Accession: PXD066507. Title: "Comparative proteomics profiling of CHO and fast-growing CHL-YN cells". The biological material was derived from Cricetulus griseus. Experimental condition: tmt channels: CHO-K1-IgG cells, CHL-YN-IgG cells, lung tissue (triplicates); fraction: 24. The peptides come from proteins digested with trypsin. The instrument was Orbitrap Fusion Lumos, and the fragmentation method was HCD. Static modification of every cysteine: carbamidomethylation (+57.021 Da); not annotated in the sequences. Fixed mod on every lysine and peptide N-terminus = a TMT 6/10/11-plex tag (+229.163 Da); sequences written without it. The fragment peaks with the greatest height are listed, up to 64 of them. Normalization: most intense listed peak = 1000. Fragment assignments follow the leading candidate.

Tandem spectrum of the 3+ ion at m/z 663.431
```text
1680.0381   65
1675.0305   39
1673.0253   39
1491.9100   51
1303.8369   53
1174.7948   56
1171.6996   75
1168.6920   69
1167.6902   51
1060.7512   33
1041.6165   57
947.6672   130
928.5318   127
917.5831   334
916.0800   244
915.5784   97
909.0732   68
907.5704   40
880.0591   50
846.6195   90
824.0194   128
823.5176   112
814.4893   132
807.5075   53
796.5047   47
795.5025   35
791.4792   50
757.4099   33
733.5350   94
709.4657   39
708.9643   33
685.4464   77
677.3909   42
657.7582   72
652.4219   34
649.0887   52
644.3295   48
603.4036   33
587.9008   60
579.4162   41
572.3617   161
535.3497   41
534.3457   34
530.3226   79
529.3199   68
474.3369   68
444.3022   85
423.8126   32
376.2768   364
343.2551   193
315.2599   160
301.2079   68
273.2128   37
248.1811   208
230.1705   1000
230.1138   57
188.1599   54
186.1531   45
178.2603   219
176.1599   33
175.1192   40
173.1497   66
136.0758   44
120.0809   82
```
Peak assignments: {"230.1705": "tag ion", "315.2599": "a1", "343.2551": "b1", "376.2768": "y1", "423.8126": "y3^2", "444.3022": "b2", "474.3369": "y4^2", "572.3617": "b3", "587.9008": "y6^2", "652.4219": "y7^2", "657.7582": "precursor-17^3", "685.4464": "b4", "708.9643": "y8^2", "709.4657": "y8^2 iso1", "733.5350": "y2", "814.4893": "b5", "823.5176": "y10^2", "824.0194": "y10^2 iso1", "846.6195": "y3", "928.5318": "b6", "947.6672": "y4", "1041.6165": "b7", "1060.7512": "y5", "1174.7948": "y6", "1303.8369": "y7"}
Top candidate: ITQLENLTLKK
Confidence in the match: very high, 99%
Modified residues: only the fixed ones
Calculated monoisotopic mass: 1987.2650 Da
Intensity explained: 54%
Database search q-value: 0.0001
Neutral mass: 1987.271 Da
Order not fixed by the main ion series: none